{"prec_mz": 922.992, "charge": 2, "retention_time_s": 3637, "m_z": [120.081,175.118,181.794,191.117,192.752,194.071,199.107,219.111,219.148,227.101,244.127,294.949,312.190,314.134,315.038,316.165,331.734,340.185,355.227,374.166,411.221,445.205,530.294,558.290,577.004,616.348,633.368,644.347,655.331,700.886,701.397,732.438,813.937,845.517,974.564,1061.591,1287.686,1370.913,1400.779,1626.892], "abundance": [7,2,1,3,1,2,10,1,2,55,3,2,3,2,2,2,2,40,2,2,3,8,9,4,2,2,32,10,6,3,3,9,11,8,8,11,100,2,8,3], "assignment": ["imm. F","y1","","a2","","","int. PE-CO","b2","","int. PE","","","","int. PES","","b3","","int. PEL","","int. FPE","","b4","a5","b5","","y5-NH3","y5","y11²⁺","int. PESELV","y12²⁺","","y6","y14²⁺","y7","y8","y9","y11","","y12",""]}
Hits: {"AFPELPESELVPFLTR": 0.99}
Modified residues: none | Molecular formula: C87H133N19O25 | Bond coverage: 10 of 15 | Protein match: Arf-GAP with dual PH domain-containing protein 2 (ADAP2, Q9NPF8) | Location: 239-254 | Taxon: Homo sapiens | Neutral mass: 1843.969 Da | Order taken from the database: A1-F2, P6-E7, P12-T15

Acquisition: Taxon: Homo sapiens. Fragmentation = HCD.